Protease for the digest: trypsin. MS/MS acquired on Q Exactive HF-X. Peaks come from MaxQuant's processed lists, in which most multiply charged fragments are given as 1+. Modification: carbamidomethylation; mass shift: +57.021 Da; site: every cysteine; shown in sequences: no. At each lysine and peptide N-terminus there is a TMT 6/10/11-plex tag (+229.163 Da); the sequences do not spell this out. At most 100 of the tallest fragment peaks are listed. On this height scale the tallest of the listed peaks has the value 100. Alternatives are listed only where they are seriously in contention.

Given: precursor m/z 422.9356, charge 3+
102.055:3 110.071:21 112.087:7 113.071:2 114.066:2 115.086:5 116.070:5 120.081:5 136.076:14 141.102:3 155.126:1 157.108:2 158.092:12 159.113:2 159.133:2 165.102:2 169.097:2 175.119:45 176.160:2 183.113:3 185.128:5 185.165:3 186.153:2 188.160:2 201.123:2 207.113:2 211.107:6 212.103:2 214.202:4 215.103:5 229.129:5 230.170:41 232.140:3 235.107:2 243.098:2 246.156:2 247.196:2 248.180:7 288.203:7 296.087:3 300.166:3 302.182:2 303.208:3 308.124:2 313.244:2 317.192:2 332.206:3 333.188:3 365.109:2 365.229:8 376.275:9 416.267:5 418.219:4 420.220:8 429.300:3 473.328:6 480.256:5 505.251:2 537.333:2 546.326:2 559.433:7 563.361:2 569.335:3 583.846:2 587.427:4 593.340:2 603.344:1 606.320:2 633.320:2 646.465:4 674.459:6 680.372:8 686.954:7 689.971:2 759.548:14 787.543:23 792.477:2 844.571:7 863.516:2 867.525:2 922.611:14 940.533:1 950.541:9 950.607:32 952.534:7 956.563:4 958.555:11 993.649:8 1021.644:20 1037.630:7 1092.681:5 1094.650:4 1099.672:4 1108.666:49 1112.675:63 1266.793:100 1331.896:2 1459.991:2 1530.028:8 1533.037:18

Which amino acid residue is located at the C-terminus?
Arginine (R)

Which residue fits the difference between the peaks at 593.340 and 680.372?
That is a gap of 87.032, so it matches serine (S) (residue mass 87.032).

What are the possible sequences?
KSLYAAR (confidence 0.99)

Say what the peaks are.
112.087 (imm. R-NH3) | 136.076 (imm. Y) | 157.108 (y1-H2O) | 158.092 (y1-NH3) | 175.119 (y1) | 229.129 (y2-NH3) | 230.170 (intact tag) | 246.156 (y2) | 300.166 (y3-NH3) | 317.192 (y3) | 480.256 (y4) | 559.433 (a1) | 587.427 (b1) | 593.340 (y5) | 646.465 (a2) | 674.459 (b2) | 680.372 (y6) | 759.548 (a3) | 787.543 (b3) | 922.611 (a4) | 950.607 (b4) | 993.649 (a5) | 1021.644 (b5) | 1092.681 (b6) | 1266.793 (prec)

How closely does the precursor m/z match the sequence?
The m/z calculates to 422.9360, so the error is -0.9 ppm.

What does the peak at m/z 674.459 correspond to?
The peak at m/z 674.459 is b2: the first 2 residues (KS), charge 1+.

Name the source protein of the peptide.
Deoxynucleoside triphosphate triphosphohydrolase SAMHD1 (SAMHD1, Q9Y3Z3), residues 560 to 566.